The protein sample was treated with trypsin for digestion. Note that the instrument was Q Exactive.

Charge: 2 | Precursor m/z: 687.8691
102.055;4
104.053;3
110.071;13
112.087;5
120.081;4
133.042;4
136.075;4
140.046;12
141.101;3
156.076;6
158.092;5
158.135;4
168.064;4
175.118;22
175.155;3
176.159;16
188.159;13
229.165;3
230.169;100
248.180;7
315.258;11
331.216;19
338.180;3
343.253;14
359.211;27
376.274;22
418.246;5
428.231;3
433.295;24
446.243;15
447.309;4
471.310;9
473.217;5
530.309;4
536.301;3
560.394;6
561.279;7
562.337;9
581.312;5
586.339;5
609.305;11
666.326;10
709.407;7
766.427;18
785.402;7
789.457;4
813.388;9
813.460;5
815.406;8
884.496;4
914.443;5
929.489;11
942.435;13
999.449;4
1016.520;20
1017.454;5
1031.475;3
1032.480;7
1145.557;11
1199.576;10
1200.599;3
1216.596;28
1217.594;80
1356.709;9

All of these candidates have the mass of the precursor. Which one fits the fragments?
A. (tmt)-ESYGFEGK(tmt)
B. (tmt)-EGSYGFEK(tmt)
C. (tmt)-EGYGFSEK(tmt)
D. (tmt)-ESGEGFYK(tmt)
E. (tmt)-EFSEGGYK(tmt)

A, i.e. (tmt)-ESYGFEGK(tmt). The number of matched b and y ions is 14 for A, 6 for B, 4 for C, 6 for D and 4 for E.

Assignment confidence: 99%
Assignments: 376.274: y1, 433.295: y2, 562.337: y3, 709.407: y4, 766.427: y5, 929.489: y6, 1016.520: y7, 359.211: b1, 446.243: b2, 609.305: b3, 666.326: b4, 813.388: b5, 942.435: b6, 999.449: b7, 428.231: b2-18, 331.216: a1, 418.246: a2, 581.312: a3, 785.402: a5, 914.443: a6, 102.055: immonium E, 120.081: immonium F, 136.075: immonium Y, 230.169: tag ion